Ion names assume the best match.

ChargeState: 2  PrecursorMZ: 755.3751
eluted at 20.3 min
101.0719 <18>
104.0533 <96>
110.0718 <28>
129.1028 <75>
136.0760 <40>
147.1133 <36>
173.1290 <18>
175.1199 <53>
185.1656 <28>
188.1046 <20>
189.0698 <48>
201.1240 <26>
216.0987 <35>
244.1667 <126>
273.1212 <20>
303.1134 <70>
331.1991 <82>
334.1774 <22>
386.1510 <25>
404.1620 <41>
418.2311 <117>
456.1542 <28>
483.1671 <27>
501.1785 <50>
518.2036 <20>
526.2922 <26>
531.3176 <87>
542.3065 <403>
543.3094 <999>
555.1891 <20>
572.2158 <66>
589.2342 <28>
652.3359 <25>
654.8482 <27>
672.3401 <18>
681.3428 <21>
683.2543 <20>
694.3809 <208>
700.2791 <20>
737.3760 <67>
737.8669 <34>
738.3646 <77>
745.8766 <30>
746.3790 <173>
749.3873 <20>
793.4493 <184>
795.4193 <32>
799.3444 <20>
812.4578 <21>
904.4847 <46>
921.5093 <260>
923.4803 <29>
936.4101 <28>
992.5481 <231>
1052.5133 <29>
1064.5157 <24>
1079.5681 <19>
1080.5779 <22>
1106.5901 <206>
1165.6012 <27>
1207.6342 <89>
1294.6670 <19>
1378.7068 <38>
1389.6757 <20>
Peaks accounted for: Imm-Q (101.07) | Imm-M (104.05) | y1-H2O (129.10) | Imm-Y (136.08) | y1 (147.11) | int(LS-CO) (173.13) | int(NT-CO) (188.10) | b2 (189.07) | int(LS) (201.12) | int(NT) (216.10) | y2 (244.17) | int(GNT) (273.12) | b3 (303.11) | y3 (331.20) | b4-H2O (386.15) | b4 (404.16) | y4 (418.23) | b5-NH3 (501.18) | b5 (518.20) | y5 (531.32) | b6-NH3 (572.22) | y12-H2O++ (652.34) | y13-NH3++ (681.34) | y6 (694.38) | b7-NH3 (700.28) | y7 (793.45) | b8-NH3 (799.34) | y8-NH3 (904.48) | y8 (921.51) | y9 (992.55) | y10 (1106.59) | y11 (1207.63) | y13 (1378.71)
Leading candidate: MGNTNAQVYLSSPK (99%)
Share of listed intensity explained: 51%

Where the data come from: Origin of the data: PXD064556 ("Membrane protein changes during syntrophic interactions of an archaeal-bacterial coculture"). Species listed for the study: Nitratidesulfovibrio vulgaris str. Hildenborough and Methanococcus maripaludis S2. The sample: material: whole cells; medium: CCMA medium, anaerobic, 37 °C; time: stationary phase. Digest: trypsin. Fragment spectra were generated by HCD and measured on Orbitrap Exploris 480.